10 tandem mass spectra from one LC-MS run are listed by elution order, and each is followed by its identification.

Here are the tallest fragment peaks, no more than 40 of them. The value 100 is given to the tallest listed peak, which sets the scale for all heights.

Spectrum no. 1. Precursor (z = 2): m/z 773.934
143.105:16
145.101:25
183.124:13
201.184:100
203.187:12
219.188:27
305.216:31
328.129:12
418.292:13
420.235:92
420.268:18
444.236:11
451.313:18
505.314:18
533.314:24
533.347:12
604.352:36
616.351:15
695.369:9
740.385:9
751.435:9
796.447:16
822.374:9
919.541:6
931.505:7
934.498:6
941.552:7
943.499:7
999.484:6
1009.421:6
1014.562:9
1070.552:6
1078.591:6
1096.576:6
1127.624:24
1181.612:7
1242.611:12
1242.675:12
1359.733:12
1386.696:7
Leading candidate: [+304.2054]-DLAFTEDK[+304.2054]
Conf.: fairly high, 95%
Elemental formula: C55[13C]14H111N15[15N]2O22; Calculated mass: 1545.8500 Da; Protein's organism: Rattus norvegicus
Assignments:
- y1+, 451.31
- y3+, 695.37
- y4+, 796.45
- y5+, 943.50
- y7+, 1127.62
- b1+, 420.24
- b2+, 533.31
- b3+, 604.35
- b4+, 751.44

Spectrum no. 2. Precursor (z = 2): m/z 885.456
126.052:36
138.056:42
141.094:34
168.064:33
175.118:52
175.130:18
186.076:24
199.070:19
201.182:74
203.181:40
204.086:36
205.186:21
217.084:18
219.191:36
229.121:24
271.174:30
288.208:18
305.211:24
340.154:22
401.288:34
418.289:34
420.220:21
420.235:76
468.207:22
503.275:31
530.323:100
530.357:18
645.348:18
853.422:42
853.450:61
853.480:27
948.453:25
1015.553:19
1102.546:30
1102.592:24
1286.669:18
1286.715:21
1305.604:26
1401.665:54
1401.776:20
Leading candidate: [+304.2054]-DM[+15.9949]TSEQLDEILR
Conf.: high, 99%
Elemental formula: C66[13C]7H124N19[15N]O28S; Calculated mass: 1768.8820 Da; Protein's organism: Rattus norvegicus
Assignments:
- y1+, 175.12
- y2+, 288.21
- y3+, 401.29
- y4+, 530.32
- y5+, 645.35
- y8+, 1015.55
- y9+, 1102.59
- b1+, 420.24
- y2-NH3+, 271.17
- b2-CH4SO+, 503.28
- b6-CH4SO+, 948.45
- b9-CH4SO+, 1305.60
- p-CH4SO++, 853.45
- tag ion, 305.21

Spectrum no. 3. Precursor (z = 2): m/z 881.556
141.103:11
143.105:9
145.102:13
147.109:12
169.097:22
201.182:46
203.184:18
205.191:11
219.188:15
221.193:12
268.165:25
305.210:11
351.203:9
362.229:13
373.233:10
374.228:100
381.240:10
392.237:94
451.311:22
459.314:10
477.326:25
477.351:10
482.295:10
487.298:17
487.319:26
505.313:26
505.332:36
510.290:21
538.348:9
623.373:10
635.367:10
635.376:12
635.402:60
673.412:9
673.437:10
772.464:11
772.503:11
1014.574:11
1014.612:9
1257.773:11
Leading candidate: [+304.2054]-SIPAVLEIPSK[+304.2054]
Conf.: high, 99%
Elemental formula: C67[13C]14H140N18[15N]2O22; Calculated mass: 1761.0861 Da
Assignments:
- y1+, 451.31
- y2+, 538.35
- y3+, 635.40
- y9+, 1257.77
- b1+, 392.24
- b2+, 505.33
- b4+, 673.41
- b7+, 1014.61
- y6-NH3++, 487.30
- b2-H2O+, 487.32
- a2+, 477.33
- internal-PAV, 268.17
- internal-PAVLE, 510.29
- internal-PAVLEI, 623.37
- tag ion, 305.21

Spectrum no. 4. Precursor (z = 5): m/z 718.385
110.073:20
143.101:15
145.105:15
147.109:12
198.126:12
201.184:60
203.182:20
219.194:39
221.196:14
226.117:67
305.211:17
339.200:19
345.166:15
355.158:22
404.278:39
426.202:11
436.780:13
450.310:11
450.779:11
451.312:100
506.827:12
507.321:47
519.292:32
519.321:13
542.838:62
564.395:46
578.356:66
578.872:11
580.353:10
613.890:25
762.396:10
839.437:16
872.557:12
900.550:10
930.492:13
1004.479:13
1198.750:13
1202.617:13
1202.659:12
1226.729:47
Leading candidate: [+304.2054]-VRPGSVLAAAMAPQEAAEPVRDVSWDEK[+304.2054]
Conf.: fairly high, 90%
Elemental formula: C143[13C]14H255N43[15N]2O48S; Calculated mass: 3586.9027 Da; Protein's organism: Rattus norvegicus
Assignments:
- y1+, 451.31
- y2+, 580.35
- b1+, 404.28
- b6+, 900.55
- b6++, 450.78
- b7++, 507.32
- b8++, 542.84
- b9++, 578.36
- b10+, 1226.73
- a6+, 872.56
- a10+, 1198.75
- internal-PQ, 226.12
- internal-PQE, 355.16
- tag ion, 305.21

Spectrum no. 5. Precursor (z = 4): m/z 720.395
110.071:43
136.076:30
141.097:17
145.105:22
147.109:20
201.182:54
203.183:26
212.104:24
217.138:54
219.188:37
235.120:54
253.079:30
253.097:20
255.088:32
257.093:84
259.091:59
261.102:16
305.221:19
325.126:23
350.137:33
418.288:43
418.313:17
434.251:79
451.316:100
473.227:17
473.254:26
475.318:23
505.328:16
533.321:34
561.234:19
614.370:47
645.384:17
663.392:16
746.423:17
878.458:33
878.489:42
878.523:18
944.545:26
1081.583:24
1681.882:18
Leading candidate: [+304.2054]-IGSTTNPFLDIPHDPNAAVYK[+304.2054]
Conf.: fairly high, 90%
Elemental formula: C117[13C]14H204N32[15N]2O38; Calculated mass: 2877.5486 Da; Protein's organism: Rattus norvegicus
Assignments:
- y1+, 451.32
- y2+, 614.37
- b2+, 475.32
- b4+, 663.39
- b6+, 878.49
- b4-H2O+, 645.38
- b5-H2O+, 746.42
- imm H, 110.07
- imm Y, 136.08

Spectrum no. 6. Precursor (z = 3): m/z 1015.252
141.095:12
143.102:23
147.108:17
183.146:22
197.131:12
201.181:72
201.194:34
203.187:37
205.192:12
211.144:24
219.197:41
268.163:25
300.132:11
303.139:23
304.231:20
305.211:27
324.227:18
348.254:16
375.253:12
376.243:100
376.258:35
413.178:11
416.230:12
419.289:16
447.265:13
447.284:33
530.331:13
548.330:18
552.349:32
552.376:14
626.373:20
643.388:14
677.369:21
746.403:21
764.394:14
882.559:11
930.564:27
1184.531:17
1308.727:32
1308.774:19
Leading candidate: [+304.2054]-AATESFASDPILYRPVAVALDTK[+304.2054]
Conf.: fairly high, 90%
Elemental formula: C124[13C]14H223N33[15N]2O41; Calculated mass: 3042.6851 Da
Assignments:
- y2+, 552.38
- y14++, 930.56
- b1+, 376.24
- b2+, 447.28
- b3+, 548.33
- b4+, 677.37
- b5+, 764.39
- b3-H2O+, 530.33
- b5-H2O+, 746.40
- a1+, 348.25
- a2+, 419.29
- internal-PVA, 268.16
- internal-PIL, 324.23
- internal-PILYR, 643.39
- tag ion, 305.21

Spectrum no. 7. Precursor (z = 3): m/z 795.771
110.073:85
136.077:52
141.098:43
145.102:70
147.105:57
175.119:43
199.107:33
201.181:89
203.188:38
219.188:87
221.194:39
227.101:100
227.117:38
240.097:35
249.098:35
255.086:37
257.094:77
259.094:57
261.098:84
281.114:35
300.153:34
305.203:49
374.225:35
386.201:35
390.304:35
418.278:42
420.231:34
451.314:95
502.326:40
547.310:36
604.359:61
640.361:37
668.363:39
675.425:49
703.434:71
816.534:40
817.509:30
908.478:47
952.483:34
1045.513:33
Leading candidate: [+304.2054]-LEGVLPEVAQHYQDTLIR
Conf.: fairly high, 90%
Elemental formula: C100[13C]7H173N28[15N]O32; Calculated mass: 2384.3007 Da; Protein's organism: Rattus norvegicus
Assignments:
- y1+, 175.12
- y4+, 502.33
- y7+, 908.48
- b3+, 604.36
- b4+, 703.43
- a1+, 390.30
- internal-EVA, 300.15
- imm H, 110.07
- imm Y, 136.08

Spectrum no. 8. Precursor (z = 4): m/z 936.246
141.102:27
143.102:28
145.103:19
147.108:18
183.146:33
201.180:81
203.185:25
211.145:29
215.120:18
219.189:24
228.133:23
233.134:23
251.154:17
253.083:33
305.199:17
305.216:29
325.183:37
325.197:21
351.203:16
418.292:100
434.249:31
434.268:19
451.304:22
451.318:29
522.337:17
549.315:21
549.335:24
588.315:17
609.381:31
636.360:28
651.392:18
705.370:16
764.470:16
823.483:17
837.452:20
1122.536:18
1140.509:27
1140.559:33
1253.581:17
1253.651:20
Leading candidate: [+304.2054]-LMSSNSTDLPLNIEC[+57.0215]FMNDK[+304.2054]DVSAK[+304.2054]
Conf.: fairly high, 90%
Elemental formula: C139[13C]21H265N40[15N]3O52S3; Calculated mass: 3740.9191 Da; Protein's organism: Rattus norvegicus
Assignments:
- y1+, 451.32
- y3+, 609.38
- y3++, 305.20
- y5+, 823.48
- y10+++, 588.32
- b1+, 418.29
- b2+, 549.34
- b3+, 636.36
- b5+, 837.45
- b8+, 1140.56
- b9+, 1253.65
- b8-H2O+, 1122.54

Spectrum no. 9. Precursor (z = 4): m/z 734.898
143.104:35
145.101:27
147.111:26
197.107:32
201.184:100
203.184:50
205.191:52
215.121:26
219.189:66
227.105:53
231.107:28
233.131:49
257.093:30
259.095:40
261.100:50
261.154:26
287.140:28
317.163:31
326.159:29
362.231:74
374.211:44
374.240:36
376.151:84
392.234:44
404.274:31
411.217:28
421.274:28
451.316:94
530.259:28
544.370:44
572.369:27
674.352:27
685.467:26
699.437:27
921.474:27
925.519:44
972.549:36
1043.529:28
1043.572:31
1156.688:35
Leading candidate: [+304.2054]-GPLLDDGALLQAVSAGAASPEFTK[+304.2054]
Conf.: fairly high, 90%
Elemental formula: C117[13C]14H214N32[15N]2O41; Calculated mass: 2935.6116 Da; Protein's organism: Rattus norvegicus
Assignments:
- y1+, 451.32
- y3+, 699.44
- y5+, 925.52
- b1+, 362.23
- b3+, 572.37
- b4+, 685.47
- b7+, 972.55
- b8+, 1043.57
- a3+, 544.37

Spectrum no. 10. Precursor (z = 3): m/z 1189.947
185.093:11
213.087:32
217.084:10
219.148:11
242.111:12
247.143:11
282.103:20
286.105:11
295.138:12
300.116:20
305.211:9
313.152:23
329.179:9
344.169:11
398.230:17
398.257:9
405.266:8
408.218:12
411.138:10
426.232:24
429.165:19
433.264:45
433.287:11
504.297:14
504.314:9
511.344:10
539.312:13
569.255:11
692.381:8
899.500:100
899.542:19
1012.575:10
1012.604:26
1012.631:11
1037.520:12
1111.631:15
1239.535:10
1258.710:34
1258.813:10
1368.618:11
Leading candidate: [+304.2054]-QASTSEESDEMPVPDSESVFVIPGSALLWR
Conf.: fairly high, 90%
Elemental formula: C149[13C]7H243N38[15N]O54S; Calculated mass: 3566.7393 Da; Protein's organism: Rattus norvegicus
Assignments:
- y8+, 899.50
- y9+, 1012.60
- y11+, 1258.71
- b1+, 433.26
- b2+, 504.31
- b4+, 692.38
- b7+, 1037.52
- b10+, 1368.62
- y2-NH3+, 344.17
- internal-PGS, 242.11
- internal-PDS, 300.12
- internal-PGSA, 313.15
- internal-PGSAL, 426.23
- internal-PDSE, 429.17
- tag ion, 305.21

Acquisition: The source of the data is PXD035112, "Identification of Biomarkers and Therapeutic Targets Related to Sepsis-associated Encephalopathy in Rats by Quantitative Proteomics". The sample analysed here came from Rattus norvegicus. Conditions of this sample: strain: Sprague-Dawley; material: whole brain tissue; time: 24 h after surgery; mixed groups: cecal ligation and puncture sepsis and sham surgery. Digest: trypsin. Spectra from TripleTOF 5600.